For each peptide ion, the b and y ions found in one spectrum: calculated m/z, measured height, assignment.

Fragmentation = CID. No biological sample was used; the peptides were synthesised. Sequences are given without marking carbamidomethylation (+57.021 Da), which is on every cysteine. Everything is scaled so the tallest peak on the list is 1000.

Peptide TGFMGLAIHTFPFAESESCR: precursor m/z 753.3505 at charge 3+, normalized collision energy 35
306.145(80) <b3>;319.632(20) <y5 2+>;335.150(40) <y2>;384.153(10) <y6 2+>;419.672(10) <y7 2+>;
422.182(160) <y3>;437.185(30) <b4>;493.206(20) <y8 2+>;494.207(40) <b5>;515.263(70) <b10 2+>;
541.732(1000) <y9 2+>;551.224(150) <y4>;588.797(200) <b11 2+>;607.291(80) <b6>;615.266(90) <y10 2+>;
637.324(80) <b12 2+>;638.256(380) <y5>;665.790(60) <y11 2+>;678.328(80) <b7>;710.858(160) <b13 2+>;
734.320(240) <y12 2+>;767.299(320) <y6>;791.412(190) <b8>;810.898(230) <b15 2+>;826.380(280) <y14 2+>;
838.336(260) <y7>;854.414(130) <b16 2+>;882.922(200) <y15 2+>;911.433(640) <y16 2+>;918.935(150) <b17 2+>;
928.471(50) <b9>;962.451(90) <b18 2+>;976.953(510) <y17 2+>;985.404(150) <y8>;1029.519(50) <b10>;
1042.466(70) <b19 2+>;1050.488(120) <y18 2+>;1078.998(20) <y19 2+>;1082.457(500) <y9>;1176.587(420) <b11>;
1229.526(20) <y10>;1330.573(10) <y11>;1420.708(10) <b13>;1491.745(10) <b14>

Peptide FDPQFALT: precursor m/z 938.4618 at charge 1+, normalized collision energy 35
488.214(20) <b4>;635.282(130) <b5>;676.366(270) <y6>;706.320(390) <b6>;791.393(20) <y7>;
819.404(1000) <b7>

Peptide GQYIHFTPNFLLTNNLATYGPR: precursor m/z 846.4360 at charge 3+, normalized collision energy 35
272.172(50) <y2>;329.193(300) <y3>;462.235(10) <b4>;492.257(270) <y4>;553.783(40) <y10 2+>;
593.304(510) <y5>;599.294(30) <b5>;603.291(170) <b10 2+>;610.325(50) <y11 2+>;659.833(360) <b11 2+>;
664.341(600) <y6>;666.867(40) <y12 2+>;716.375(210) <b12 2+>;746.362(30) <b6>;766.898(320) <b13 2+>;
777.425(180) <y7>;797.423(10) <y14 2+>;823.920(140) <b14 2+>;880.941(230) <b15 2+>;891.468(180) <y8>;
896.473(10) <y16 2+>;937.483(720) <b16 2+>;970.007(20) <y17 2+>;973.002(630) <b17 2+>;1005.511(250) <y9>;
1023.526(380) <b18 2+>;1058.505(20) <b9>;1105.057(1000) <b19 2+>;1106.559(690) <y10>;1133.568(440) <b20 2+>;
1182.095(10) <b21 2+>;1205.574(70) <b10>;1219.643(110) <y11>;1318.658(110) <b11>;1431.742(60) <b12>

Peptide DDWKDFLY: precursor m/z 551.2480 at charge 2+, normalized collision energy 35
182.081(330) <y1>;231.061(80) <b2>;295.165(70) <y2>;417.140(70) <b3>;436.221(60) <y6 2+>;
442.234(10) <y3>;460.711(140) <b7 2+>;493.735(10) <y7 2+>;660.262(20) <b5>;685.356(140) <y5>;
807.331(120) <b6>;871.435(190) <y6>;920.415(1000) <b7>

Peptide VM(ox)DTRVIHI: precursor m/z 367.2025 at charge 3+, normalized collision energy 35
132.102(149) <y1>;241.160(27) <y4 2+>;247.111(230) <b2>;269.161(95) <y2>;310.147(135) <b5 2+>;
319.211(68) <y5 2+>;359.681(162) <b6 2+>;362.138(541) <b3>;416.223(27) <b7 2+>;427.248(351) <y7 2+>;
463.186(54) <b4>;484.753(1000) <b8 2+>;500.766(852) <y8 2+>;619.287(68) <b5>;637.414(27) <y5>;
831.439(14) <b7>

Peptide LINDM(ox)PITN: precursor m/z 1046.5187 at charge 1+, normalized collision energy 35
444.245(750) <y4>;456.245(20) <b4>;591.281(150) <y5>;603.281(590) <b5>;700.333(180) <b6>;
706.308(50) <y6>;813.417(780) <b7>;820.351(380) <y7>;914.465(1000) <b8>

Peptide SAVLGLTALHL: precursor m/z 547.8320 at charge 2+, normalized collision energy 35
159.076(10) <b2>;258.145(290) <b3>;269.161(120) <y2>;371.229(310) <b4>;382.245(150) <y3>;
419.263(30) <y8 2+>;428.250(120) <b5>;453.282(330) <y4>;468.797(370) <y9 2+>;482.285(1000) <b10 2+>;
504.316(30) <y10 2+>;541.334(120) <b6>;554.330(180) <y5>;642.382(220) <b7>;667.414(140) <y6>;
713.419(60) <b8>;724.435(620) <y7>;826.503(110) <b9>;837.519(250) <y8>;936.588(50) <y9>;
963.562(90) <b10>

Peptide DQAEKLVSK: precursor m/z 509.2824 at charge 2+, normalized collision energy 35
147.113(27) <y1>;234.145(311) <y2>;244.093(406) <b2>;315.130(176) <b3>;333.213(149) <y3>;
387.740(122) <y7 2+>;446.297(189) <y4>;451.769(905) <y8 2+>;572.267(27) <b5>;574.392(297) <y5>;
685.352(135) <b6>;703.435(338) <y6>;774.472(1000) <y7>;784.420(338) <b7>;871.452(108) <b8>